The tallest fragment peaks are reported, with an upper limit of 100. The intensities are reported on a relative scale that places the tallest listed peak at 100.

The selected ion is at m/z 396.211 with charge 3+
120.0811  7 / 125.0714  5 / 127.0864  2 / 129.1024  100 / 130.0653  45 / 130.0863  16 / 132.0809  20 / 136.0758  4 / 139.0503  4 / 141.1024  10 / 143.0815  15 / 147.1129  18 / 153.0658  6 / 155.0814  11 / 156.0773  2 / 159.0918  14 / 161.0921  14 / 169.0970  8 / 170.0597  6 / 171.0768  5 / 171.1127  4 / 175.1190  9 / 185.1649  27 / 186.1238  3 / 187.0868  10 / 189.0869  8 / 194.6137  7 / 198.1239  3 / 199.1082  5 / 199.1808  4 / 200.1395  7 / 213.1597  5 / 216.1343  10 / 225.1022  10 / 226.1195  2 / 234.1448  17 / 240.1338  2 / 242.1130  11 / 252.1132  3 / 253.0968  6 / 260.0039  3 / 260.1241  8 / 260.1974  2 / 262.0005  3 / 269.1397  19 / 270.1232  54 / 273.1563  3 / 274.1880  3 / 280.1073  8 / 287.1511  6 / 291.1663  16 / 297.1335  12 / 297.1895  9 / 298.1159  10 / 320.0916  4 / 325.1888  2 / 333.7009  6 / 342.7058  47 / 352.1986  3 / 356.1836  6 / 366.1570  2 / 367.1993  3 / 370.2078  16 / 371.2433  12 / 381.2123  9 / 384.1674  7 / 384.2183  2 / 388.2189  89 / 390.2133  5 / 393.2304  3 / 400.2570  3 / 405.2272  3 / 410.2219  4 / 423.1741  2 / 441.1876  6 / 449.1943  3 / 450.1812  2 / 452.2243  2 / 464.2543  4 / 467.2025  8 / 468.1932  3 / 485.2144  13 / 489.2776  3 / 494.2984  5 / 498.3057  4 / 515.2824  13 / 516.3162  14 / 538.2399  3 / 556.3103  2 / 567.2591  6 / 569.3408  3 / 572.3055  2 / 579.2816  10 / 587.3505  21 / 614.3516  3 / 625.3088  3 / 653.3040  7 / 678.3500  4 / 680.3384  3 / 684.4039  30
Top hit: QWSTPAKPGSK, 99%
Matched intensity: 50%
Cleavages seen: 8 of 10
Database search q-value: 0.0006
Precursor neutral mass: 1185.611 Da
Ions assigned:
* 129.10 = y_1-H2O
* 388.22 = y_4
* 342.71 = y_7++
* 684.40 = y_7
* 587.35 = y_6
* 147.11 = y_1
* 234.14 = y_2
* 291.17 = y_3
* 130.09 = y_1-NH3
* 370.21 = y_4-H2O
* 516.32 = y_5
* 159.09 = immonium W
* 485.21 = b_4-H2O
* 297.13 = b_2-H2O
* 242.11 = internal PGS
* 298.12 = b_2-NH3
* 216.13 = y_2-H2O
* 297.19 = internal PAK
* 384.17 = b_3-H2O
* 194.61 = y_4++
* 653.30 = b_6-H2O
* 287.15 = a_2
* 333.70 = y_7-H2O++
* 498.31 = y_5-H2O
* 273.16 = y_3-H2O
* 569.34 = y_6-H2O
* 393.23 = y_8++

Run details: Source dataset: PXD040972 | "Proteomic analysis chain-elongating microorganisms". The sample: organism: Clostridium kluyveri-dominated enrichment culture; material: cell pellet; medium: mineral medium. The proteins had been digested by trypsin. Instrument: Q Exactive, HCD.